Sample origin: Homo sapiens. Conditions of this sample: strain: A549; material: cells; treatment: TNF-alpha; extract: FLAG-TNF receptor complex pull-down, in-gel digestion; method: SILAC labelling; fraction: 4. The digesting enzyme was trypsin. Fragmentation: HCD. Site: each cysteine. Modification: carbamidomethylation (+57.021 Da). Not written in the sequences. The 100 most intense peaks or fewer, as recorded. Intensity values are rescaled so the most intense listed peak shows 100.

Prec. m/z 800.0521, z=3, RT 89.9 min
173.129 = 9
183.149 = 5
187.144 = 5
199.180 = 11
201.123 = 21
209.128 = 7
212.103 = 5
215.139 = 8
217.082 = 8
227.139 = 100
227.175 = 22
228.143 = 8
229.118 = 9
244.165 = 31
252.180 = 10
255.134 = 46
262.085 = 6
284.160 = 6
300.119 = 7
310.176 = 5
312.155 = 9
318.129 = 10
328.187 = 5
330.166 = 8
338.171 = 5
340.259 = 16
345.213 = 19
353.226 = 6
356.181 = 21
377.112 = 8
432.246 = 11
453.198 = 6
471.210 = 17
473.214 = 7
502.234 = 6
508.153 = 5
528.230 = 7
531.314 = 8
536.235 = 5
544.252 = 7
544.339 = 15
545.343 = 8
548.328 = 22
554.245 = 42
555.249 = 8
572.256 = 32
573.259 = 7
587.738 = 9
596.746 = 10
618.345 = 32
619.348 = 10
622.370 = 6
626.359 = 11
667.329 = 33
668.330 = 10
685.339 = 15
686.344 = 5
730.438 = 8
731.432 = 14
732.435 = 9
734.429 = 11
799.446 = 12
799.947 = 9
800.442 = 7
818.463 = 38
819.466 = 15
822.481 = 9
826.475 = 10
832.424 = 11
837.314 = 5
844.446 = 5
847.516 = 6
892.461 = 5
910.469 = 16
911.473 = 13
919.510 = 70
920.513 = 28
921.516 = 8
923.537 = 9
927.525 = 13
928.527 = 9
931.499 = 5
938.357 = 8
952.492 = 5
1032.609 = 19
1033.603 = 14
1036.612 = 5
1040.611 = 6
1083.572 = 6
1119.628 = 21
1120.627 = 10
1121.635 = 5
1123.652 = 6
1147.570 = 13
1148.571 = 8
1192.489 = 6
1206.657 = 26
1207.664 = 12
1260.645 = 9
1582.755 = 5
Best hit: [Acetyl]-DLTDTLMDNMSSLTSLSVSTPK [firm]
Modifications: acetylation on the N-terminus; Elemental formula: C99H168N24O40S2; Calculated mass: 2397.1291 Da; Precursor error: +2.2 ppm; Backbone bonds with an ion: 10 of 21; Protein: SCY1-like protein 2 (SCYL2, Q6P3W7); Taxon: Homo sapiens; Observed mass: 2397.134 Da
Interpreted peaks: 227.139 [y2-NH3], 228.143 [y2-NH3 M+1], 244.165 [y2], 300.119 [internal TDT-H2O], 312.155 [internal LTD-H2O], 318.129 [internal TDT], 328.187 [y3-NH3], 330.166 [internal LTD], 345.213 [y3], 432.246 [y4], 531.314 [y5], 618.345 [y6], 619.348 [y6 M+1], 731.432 [y7], 732.435 [y7 M+1], 818.463 [y8], 819.466 [y8 M+1], 919.510 [y9], 920.513 [y9 M+1], 921.516 [y9 M+2], 1119.628 [y11], 1120.627 [y11 M+1], 1121.635 [y11 M+2], 1192.489 [b10], 1206.657 [y12], 1207.664 [y12 M+1]